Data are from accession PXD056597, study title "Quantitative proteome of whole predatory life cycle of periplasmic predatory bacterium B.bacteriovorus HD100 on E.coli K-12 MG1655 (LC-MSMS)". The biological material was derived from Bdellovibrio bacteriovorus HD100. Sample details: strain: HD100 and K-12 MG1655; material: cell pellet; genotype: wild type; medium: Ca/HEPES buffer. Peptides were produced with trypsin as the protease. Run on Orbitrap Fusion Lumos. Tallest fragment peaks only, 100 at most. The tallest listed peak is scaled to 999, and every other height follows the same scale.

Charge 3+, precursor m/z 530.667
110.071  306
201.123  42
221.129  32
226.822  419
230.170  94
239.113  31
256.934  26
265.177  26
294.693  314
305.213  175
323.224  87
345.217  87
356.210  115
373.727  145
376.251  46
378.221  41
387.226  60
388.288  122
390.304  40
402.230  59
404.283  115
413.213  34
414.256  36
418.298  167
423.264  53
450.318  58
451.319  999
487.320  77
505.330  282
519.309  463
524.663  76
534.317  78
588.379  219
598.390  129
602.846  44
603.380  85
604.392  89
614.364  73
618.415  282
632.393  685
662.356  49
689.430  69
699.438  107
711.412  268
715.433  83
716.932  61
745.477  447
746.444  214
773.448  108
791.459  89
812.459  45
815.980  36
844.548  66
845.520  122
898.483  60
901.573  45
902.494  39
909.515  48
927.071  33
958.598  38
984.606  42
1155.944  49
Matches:
1) (tmtpro)-VDLIVGTHK(tmtpro) (prob. 75%)
2) (tmtpro)-VDIIVGTHK(tmtpro) (prob. 25%)
Fragment annotation for the first candidate: imm. H (110.071), internal TH (239.113), y2++ (294.693), cleaved tag (305.213), y3++ (345.217), y4++ (373.727), b1 (404.283), y5-H2O++ (414.256), y5++ (423.264), y1 (451.319), b2 (519.309), prec-H2O+++ (524.663), y2 (588.379), a3 (604.392), b3 (632.393), y3 (689.430), b4 (745.477), y4 (746.444), b5 (844.548), y5 (845.520), b6 (901.573), y6 (958.598), b7-H2O (984.606)